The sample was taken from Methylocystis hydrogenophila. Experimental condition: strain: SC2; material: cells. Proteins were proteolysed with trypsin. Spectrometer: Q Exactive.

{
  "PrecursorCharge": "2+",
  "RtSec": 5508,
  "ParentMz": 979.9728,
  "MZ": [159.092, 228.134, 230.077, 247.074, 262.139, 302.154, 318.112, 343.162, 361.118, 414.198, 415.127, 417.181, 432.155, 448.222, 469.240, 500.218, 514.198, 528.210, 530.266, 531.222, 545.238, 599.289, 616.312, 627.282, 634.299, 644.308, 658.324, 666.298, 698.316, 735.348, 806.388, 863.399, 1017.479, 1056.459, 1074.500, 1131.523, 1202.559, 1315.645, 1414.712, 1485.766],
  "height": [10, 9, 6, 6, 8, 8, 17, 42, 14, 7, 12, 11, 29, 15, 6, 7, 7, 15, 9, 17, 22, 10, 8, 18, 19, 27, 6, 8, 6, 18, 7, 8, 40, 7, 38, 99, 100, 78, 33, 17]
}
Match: LNDMAVIAGGPGGATWWDK - confident
Modified residues: none
Chemical formula: C88H131N23O26S
Calculated monoisotopic mass: 1957.9356 Da
Share of listed intensity explained: 86%
Bond coverage: 14 of 18
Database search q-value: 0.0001
Protein match: 2,3,4,5-tetrahydropyridine-2,6-dicarboxylate N-succinyltransferase (dapD, A0ABX6EH42)
Assigned peaks: 159.092 Imm-W | 228.134 b2 | 230.077 ND internal | 247.074 DM internal | 262.139 y2 | 302.154 MAV internal | 318.112 DMA internal | 343.162 b3 | 361.118 NDM internal | 417.181 DMAV internal | 432.155 NDMA internal | 448.222 y3 | 528.210 b5-NH3 | 545.238 b5 | 616.312 a6 | 627.282 b6-NH3 | 634.299 y4 | 644.308 b6 | 658.324 y13(2+) | 735.348 y5 | 806.388 y6 | 863.399 y7 | 1017.479 y9 | 1074.500 y10 | 1131.523 y11 | 1202.559 y12 | 1315.645 y13 | 1414.712 y14